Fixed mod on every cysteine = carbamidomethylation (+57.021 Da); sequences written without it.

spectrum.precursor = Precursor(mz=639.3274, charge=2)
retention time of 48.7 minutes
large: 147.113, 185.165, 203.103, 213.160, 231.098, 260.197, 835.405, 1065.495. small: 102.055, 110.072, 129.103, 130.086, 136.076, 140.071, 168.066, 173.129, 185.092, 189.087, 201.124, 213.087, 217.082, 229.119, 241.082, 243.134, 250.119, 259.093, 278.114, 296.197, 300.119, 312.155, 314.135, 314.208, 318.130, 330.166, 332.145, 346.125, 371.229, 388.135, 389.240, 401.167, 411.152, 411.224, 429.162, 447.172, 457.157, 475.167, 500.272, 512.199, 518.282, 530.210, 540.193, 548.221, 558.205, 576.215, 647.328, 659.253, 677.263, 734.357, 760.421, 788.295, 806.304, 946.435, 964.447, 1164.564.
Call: IVTETSEEELK
Confidence in the match: 0.99
Mods: none
Theoretical neutral mass: 1276.6398 Da
Backbone bonds with an ion: 10 of 10
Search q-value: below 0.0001
Measured neutral mass: 1276.640 Da
Fragment annotation:
- 102.055: imm. E
- 129.103: y1-H2O
- 130.086: y1-NH3
- 147.113: y1
- 173.129: int. VT-CO
- 185.165: a2
- 189.087: int. TS
- 201.124: int. VT
- 203.103: int. TE-CO
- 213.087: int. TE-H2O
- 213.160: b2
- 217.082: int. SE
- 231.098: int. TE
- 241.082: int. EE-H2O
- 243.134: int. EL
- 259.093: int. EE
- 260.197: y2
- 296.197: b3-H2O
- 300.119: int. ETS-H2O
- 312.155: int. VTE-H2O
- 314.135: int. TET-H2O
- 314.208: b3
- 318.130: int. ETS
- 330.166: int. VTE
- 332.145: int. TET
- 346.125: int. SEE
- 371.229: y3-H2O
- 388.135: int. EEE
- 389.240: y3
- 447.172: int. ETSE
- 475.167: int. SEEE
- 500.272: y4-H2O
- 518.282: y4
- 647.328: y5
- 734.357: y6
- 835.405: y7
- 946.435: y8-H2O
- 964.447: y8
- 1065.495: y9
- 1164.564: y10

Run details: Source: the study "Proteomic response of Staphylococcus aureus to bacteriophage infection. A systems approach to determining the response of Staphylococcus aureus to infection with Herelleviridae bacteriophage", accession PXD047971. Sampled organism(s): Staphylococcus aureus. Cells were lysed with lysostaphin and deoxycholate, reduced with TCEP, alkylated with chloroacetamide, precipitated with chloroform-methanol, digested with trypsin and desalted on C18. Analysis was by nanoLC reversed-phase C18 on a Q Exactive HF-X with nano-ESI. Recorded for this sample: strain: SA191REV (sequence type 239); material: cells; medium: LB. The sample was digested using trypsin.